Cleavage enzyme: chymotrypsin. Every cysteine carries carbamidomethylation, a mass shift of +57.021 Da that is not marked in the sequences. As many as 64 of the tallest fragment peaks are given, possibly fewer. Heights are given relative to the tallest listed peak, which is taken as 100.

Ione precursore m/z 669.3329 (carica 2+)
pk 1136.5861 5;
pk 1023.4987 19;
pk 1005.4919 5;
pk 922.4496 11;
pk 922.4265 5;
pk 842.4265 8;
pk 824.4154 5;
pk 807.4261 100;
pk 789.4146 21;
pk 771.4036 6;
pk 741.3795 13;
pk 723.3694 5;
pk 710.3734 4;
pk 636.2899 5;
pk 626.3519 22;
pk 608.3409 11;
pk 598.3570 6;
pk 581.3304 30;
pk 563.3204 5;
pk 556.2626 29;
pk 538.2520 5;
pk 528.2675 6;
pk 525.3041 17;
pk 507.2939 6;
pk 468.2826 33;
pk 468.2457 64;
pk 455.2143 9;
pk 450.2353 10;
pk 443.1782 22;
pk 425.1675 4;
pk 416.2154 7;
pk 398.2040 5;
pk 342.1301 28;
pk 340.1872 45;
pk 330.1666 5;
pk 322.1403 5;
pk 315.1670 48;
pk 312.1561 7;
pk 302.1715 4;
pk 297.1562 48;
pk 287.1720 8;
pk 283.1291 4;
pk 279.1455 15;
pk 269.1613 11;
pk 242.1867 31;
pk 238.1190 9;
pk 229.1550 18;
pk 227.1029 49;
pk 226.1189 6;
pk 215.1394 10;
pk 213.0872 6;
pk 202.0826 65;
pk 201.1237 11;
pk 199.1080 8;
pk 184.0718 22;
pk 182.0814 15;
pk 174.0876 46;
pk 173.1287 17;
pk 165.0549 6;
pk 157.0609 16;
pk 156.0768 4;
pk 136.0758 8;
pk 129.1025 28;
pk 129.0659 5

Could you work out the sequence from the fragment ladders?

Precursor m/z = 669.3329, charge = 2+, neutral mass = 1336.651 Da.

y ladder, read from the C-terminal end, beginning with water plus a proton (19.018):
y1 182.0814: +163.0636 = Y
y2 283.1291: +101.0477 = T
y4 468.2457: +185.1166 = a gap that could be G + K
y5 581.3304: +113.0847 = L/I
y6 710.3734: +129.0430 = E
y7 807.4261: +97.0527 = P
y8 922.4496: +115.0235 = D
y9 1023.4987: +101.0491 = T
y10 1136.5861: +113.0874 = L/I
The last y ion falls 201.07 short of MH+, which corresponds to a gap that could be N + S

b series, read from the N-terminus, starting from a proton (1.007):
b2 202.0826: +201.0753 = a gap that could be N + S
b3 315.1670: +113.0844 = L/I
b4 416.2154: +101.0484 = T

What the steps support is {201.0753}LTDPEL{185.1166}TY; they leave the rest open. Mass does not tell L from I, so L stands for either.

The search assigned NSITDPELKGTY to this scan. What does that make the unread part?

201.0753: NS, 201.075 by calculation
185.1166: KG, 185.116 by calculation
Calculated mass 1336.651 Da; observed 1336.651 Da.

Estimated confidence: 99%
Peak identities: 136.0758 (imm(Y)), 173.1287 (internal-SI-CO), 174.0876 (a2), 182.0814 (y1), 184.0718 (b2-H2O), 199.1080 (internal-PE-CO), 201.1237 (internal-SI), 202.0826 (b2), 213.0872 (internal-DP), 215.1394 (internal-IT), 227.1029 (internal-PE), 242.1867 (internal-LK), 283.1291 (y2), 287.1720 (a3), 297.1562 (b3-H2O), 302.1715 (internal-SIT), 312.1561 (internal-ITD-H2O), 315.1670 (b3), 322.1403 (y3-H2O), 330.1666 (internal-ITD), 340.1872 (internal-PEL), 342.1301 (internal-DPE), 398.2040 (b4-H2O), 416.2154 (b4), 443.1782 (internal-TDPE), 450.2353 (y4-H2O), 455.2143 (internal-DPEL), 468.2457 (y4), 468.2826 (internal-PELK), 525.3041 (internal-PELKG), 528.2675 (b10++), 563.3204 (y5-H2O), 581.3304 (y5), 626.3519 (internal-PELKGT), 710.3734 (y6), 789.4146 (y7-H2O), 807.4261 (y7), 922.4496 (y8), 1005.4919 (y9-H2O), 1023.4987 (y9), 1136.5861 (y10)